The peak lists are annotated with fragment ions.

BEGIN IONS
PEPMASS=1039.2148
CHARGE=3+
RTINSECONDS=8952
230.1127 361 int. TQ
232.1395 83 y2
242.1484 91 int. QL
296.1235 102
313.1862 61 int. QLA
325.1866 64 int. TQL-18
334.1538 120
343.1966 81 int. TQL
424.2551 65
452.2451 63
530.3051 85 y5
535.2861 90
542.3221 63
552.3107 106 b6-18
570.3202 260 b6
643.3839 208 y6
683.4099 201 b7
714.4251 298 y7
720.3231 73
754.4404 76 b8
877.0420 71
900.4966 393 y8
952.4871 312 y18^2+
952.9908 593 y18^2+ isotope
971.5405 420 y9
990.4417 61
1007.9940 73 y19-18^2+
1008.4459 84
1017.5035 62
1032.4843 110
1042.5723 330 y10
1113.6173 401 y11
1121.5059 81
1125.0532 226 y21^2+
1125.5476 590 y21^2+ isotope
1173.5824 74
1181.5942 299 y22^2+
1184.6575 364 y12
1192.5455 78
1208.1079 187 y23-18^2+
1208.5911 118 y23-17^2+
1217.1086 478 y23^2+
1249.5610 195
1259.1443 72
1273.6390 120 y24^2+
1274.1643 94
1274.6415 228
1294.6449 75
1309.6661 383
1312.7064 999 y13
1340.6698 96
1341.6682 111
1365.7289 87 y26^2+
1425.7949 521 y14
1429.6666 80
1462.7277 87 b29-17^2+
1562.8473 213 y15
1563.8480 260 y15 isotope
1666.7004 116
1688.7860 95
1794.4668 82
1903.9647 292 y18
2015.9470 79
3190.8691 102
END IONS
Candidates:
1. GVTQLAIALSEEPEDHIQAAAAWALGQIGR 0.99
Chemical formula: C137H219N39O44; Calculated mass: 3114.6098 Da; Intensity explained: 76%; Cleavages seen: 18 of 29; Species: Mytilus edulis; Precursor neutral mass: 3114.623 Da

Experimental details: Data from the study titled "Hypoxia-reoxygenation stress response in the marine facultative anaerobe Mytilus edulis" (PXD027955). Material from Mytilus edulis was analysed. Sample details: material: digestive gland mitochondria; extract: phosphoprotein enrichment; treatment: normoxic control. Proteolysis: trypsin. The spectra were recorded on Q Exactive.